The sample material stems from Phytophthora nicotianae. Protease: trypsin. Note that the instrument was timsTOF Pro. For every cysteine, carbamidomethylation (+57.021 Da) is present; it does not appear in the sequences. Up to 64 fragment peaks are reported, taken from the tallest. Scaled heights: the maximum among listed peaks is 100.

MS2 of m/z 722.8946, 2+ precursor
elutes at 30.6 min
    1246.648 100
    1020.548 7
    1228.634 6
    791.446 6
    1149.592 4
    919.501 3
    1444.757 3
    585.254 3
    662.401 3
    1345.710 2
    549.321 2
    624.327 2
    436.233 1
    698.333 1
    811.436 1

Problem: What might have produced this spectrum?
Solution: VVPETQELIFGGR
Confidence: firm

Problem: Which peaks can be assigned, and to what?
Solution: 436.233 (y4), 549.321 (y5), 585.254 (int. PETQE), 662.401 (y6), 791.446 (y7), 919.501 (y8), 1020.548 (y9), 1149.592 (y10), 1228.634 (y11-H2O), 1246.648 (y11), 1345.710 (y12)

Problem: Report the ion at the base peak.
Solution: The ion observed at m/z 1246.648 is y11. It represents the last 11 residues (PETQELIFGGR), charge 1+.

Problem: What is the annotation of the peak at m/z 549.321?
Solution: m/z 549.321 is y5: the last 5 residues (IFGGR), charge 1+.

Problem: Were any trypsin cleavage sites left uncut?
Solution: None present.